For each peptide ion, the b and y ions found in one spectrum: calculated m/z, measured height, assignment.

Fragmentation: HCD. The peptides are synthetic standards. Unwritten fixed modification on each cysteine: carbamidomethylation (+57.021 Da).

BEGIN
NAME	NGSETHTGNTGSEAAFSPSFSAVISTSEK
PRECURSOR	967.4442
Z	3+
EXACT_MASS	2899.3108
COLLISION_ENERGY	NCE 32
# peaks
147.113; 0.06 [y1+] / 172.072; 0.10 [b2+] / 276.155; 0.12 [y2+] / 363.187; 0.26 [y3+] / 388.146; 0.04 [b4+]
449.686; 0.03 [b9++] / 464.235; 0.12 [y4+] / 528.721; 0.01 [b11++] / 534.782; 0.03 [y10++] / 551.267; 0.46 [y5+]
572.237; 0.13 [b12++] / 626.253; 0.05 [b6+] / 626.825; 0.12 [y12++] / 636.758; 0.34 [b13++] / 664.351; 0.36 [y6+]
670.341; 0.29 [y13++] / 672.277; 0.34 [b14++] / 707.795; 0.28 [b15++] / 727.301; 0.06 [b7+] / 743.875; 0.04 [y14++]
763.420; 0.29 [y7+] / 779.393; 0.01 [y15++] / 784.322; 0.08 [b8+] / 824.845; 0.09 [b17++] / 834.457; 0.17 [y8+]
873.372; 0.02 [b18++] / 898.365; 0.05 [b9+] / 921.489; 0.26 [y9+] / 999.413; 0.03 [b10+] / 1033.938; 0.04 [b21++]
1056.434; 0.12 [b11+] / 1068.557; 0.21 [y10+] / 1087.516; 0.02 [y22++] / 1118.991; 0.02 [b23++] / 1143.466; 0.03 [b12+]
1155.589; 0.15 [y11+] / 1175.533; 0.12 [b24++] / 1252.642; 1.00 [y12+] / 1272.509; 0.05 [b13+] / 1339.674; 0.44 [y13+]
1343.546; 0.11 [b14+] / 1365.130; 0.03 [y27++] / 1393.641; 0.02 [y28++] / 1414.583; 0.16 [b15+] / 1486.742; 0.22 [y14+]
1557.780; 0.01 [y15+] / 1561.651; 0.10 [b16+] / 1648.683; 0.09 [b17+] / 1757.859; 0.01 [y17+]
END

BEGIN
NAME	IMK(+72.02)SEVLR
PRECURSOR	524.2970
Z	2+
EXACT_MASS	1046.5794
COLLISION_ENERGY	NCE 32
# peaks
175.119; 0.16 [y1+] / 245.132; 0.10 [b2+] / 288.203; 0.07 [y2+] / 302.177; 0.01 [y5++] / 387.271; 0.07 [y3+]
402.235; 0.12 [y6++] / 445.248; 0.08 [b3+] / 467.755; 0.22 [y7++] / 516.314; 0.13 [y4+] / 532.280; 0.01 [b4+]
603.346; 0.73 [y5+] / 661.323; 0.01 [b5+] / 760.391; 0.01 [b6+] / 803.462; 1.00 [y6+] / 873.475; 0.01 [b7+]
934.503; 0.36 [y7+]
END

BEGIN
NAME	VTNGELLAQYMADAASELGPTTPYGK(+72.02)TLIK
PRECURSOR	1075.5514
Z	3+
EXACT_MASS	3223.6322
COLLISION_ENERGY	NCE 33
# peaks
147.113; 0.24 [y1+] / 187.144; 0.11 [y3++] / 201.123; 0.23 [b2+] / 260.197; 0.12 [y2+] / 315.166; 0.11 [b3+]
372.188; 0.14 [b4+] / 373.281; 0.08 [y3+] / 474.329; 0.23 [y4+] / 546.819; 0.09 [y9++] / 614.314; 0.14 [b6+]
645.869; 0.12 [y11++] / 727.398; 0.16 [b7+] / 731.466; 0.21 [y6+] / 798.436; 0.08 [b8+] / 894.529; 0.08 [y7+]
926.494; 0.36 [b9+] / 991.582; 1.00 [y8+] / 1089.557; 0.17 [b10+] / 1092.630; 0.19 [y9+] / 1290.730; 0.51 [y11+]
1347.752; 0.38 [y12+]
END